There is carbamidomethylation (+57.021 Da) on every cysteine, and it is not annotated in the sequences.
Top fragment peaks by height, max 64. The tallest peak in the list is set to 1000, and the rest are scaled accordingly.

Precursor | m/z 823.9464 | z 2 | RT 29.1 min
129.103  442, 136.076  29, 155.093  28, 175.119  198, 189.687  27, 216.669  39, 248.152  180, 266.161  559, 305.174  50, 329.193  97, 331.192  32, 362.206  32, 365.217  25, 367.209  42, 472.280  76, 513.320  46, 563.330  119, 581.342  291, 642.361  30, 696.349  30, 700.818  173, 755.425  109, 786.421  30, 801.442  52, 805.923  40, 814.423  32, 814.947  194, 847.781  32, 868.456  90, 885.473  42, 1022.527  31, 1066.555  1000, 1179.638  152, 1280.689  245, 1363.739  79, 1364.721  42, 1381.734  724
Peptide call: HKTTLPTPEEALPGR
Confidence: 0.99
Molecular formula: C72H119N21O23 | Error: -0.3 ppm | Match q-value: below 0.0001 | Protein match: Peptide methionine sulfoxide reductase MsrA (msrA, Q0RCK0) | Residues: 9-23 | Taxon: Frankia alni | Measured neutral mass: 1645.878 Da
Annotated peaks: 175.119 y1 | 248.152 b2-18 | 266.161 b2 | 329.193 y3 | 367.209 b3 | 513.320 y5 | 563.330 b5-18 | 581.342 b5 | 642.361 y6 | 755.425 y14^2+ | 814.947 parent-18^2+ | 868.456 y8 | 1066.555 y10 | 1179.638 y11 | 1280.689 y12 | 1363.739 y13-18 | 1364.721 y13-17 | 1381.734 y13

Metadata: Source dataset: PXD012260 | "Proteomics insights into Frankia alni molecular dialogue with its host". Source organism: Frankia alni ACN14a. Conditions of this sample: strain: ACN14a. Proteolysis was carried out with trypsin. Data acquired on Q Exactive.